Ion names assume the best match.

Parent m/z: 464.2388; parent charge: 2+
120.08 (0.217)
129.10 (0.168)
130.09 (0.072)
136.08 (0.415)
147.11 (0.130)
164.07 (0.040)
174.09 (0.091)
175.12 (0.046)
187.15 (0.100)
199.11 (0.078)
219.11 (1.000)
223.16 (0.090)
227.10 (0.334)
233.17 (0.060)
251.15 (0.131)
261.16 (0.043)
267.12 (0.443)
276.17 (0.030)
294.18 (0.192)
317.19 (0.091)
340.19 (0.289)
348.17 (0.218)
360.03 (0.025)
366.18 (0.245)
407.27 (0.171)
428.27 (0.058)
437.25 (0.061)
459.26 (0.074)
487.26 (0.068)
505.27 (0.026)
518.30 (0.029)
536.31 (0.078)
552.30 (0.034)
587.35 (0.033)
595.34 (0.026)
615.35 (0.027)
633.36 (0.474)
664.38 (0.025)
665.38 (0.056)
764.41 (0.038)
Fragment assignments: 633.36 (y5) | 267.12 (a2) | 136.08 (immonium Y) | 227.10 (internal PE) | 340.19 (internal PEL) | 120.08 (immonium F) | 294.18 (y2) | 407.27 (y3) | 129.10 (y1-H2O) | 147.11 (y1) | 317.19 (y5 2+) | 536.31 (y4) | 199.11 (internal PE-CO) | 130.09 (y1-NH3) | 487.26 (internal PELF) | 233.17 (internal LF-CO) | 261.16 (internal LF) | 764.41 (y6) | 276.17 (y2-H2O) | 518.30 (y4-H2O) | 615.35 (y5-H2O)
Potential peptides: {"YMPELFK": "99%"}
Modifications: none | Monoisotopic mass: 926.4572 Da | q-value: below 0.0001 | Measured neutral mass: 926.463 Da | Order taken from the database: none

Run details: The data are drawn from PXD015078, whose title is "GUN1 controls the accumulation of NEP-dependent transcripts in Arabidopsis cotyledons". Sample from Arabidopsis thaliana. Experimental condition: strain: Col-0; genotype: wild type; material: seedlings (cotyledons); treatment: lincomycin; time: 6 days after sowing; extract: soluble protein fraction. The peptides result from digestion with trypsin. Note that the instrument was Q Exactive.